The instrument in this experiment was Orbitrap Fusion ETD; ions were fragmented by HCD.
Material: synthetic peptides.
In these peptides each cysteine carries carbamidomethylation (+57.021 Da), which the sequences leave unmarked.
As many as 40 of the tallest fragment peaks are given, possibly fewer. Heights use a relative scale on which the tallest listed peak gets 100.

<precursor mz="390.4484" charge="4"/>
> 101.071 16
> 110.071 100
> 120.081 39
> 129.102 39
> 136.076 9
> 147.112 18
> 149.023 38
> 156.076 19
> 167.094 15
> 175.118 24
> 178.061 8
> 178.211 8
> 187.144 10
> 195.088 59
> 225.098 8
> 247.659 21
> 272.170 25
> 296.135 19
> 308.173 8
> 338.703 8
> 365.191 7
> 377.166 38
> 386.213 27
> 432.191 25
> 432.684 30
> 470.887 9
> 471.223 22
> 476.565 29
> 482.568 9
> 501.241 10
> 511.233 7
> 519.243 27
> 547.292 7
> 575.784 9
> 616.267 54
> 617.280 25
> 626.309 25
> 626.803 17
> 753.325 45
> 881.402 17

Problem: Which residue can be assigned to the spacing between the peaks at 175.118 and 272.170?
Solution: For a gap of 97.052, the match is proline (P), with residue mass 97.053.

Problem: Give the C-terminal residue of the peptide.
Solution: R, that is, arginine.

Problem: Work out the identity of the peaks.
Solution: 110.071 is immonium H, 195.088 is int(GH), 616.267 is y5, 753.325 is y6, 377.166 is y6²⁺, 432.684 is y7-NH3²⁺, 386.213 is y3, 519.243 is y9²⁺, 626.309 is y11²⁺, 272.170 is y2, 617.280 is y5 isotope, 432.191 is y7-H2O²⁺, 175.118 is y1, 296.135 is int(GHT), 626.803 is y11²⁺ isotope, 101.071 is immonium Q, 167.094 is int(GH-CO), 501.241 is y4, 482.568 is y13³⁺, 575.784 is y10²⁺, 308.173 is b3, 365.191 is int(VQH)

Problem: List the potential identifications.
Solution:
1. LGHTLGVQHDDNPR, 0.99

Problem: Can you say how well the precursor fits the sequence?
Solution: The deviation from the calculated m/z of 390.4485 is -0.2 ppm.

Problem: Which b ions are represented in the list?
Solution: b3.

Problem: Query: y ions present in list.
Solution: y1, y2, y3, y4, y5, y6, y9, y10, y11 and y13.

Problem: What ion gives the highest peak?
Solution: m/z 110.071 represents immonium H, namely the immonium ion of histidine.